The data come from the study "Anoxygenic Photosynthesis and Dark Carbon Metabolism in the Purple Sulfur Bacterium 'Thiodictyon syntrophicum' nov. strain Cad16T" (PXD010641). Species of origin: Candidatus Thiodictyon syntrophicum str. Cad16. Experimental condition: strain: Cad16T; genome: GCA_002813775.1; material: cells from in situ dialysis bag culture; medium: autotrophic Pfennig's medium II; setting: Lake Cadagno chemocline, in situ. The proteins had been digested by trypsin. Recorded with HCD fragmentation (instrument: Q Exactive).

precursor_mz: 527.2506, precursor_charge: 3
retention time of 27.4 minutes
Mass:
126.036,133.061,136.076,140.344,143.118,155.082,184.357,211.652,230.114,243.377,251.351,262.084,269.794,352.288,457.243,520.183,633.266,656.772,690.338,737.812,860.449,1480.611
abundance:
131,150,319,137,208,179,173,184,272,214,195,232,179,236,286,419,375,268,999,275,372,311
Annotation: b_2 (262.084) | y_4-H2O (457.243) | b_5 (520.183) | b_6 (633.266) | y_6 (690.338) | y_8 (860.449)
Rank 1: M(+15.99)NSGNISGLTNEQAK (prob. 90%)
Mods: oxidation on M1
Monoisotopic mass: 1578.7308 Da
Intensity explained: 44%
Cleavages seen: 5 of 14
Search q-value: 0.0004
Protein: Light-harvesting protein (THSYN_31000, A0A2K8UIG6)
Protein positions: 1-15
Measured neutral mass: 1578.730 Da
Stretches of unproven order: M1-N2, S3-N5, G8-L9, T10-K15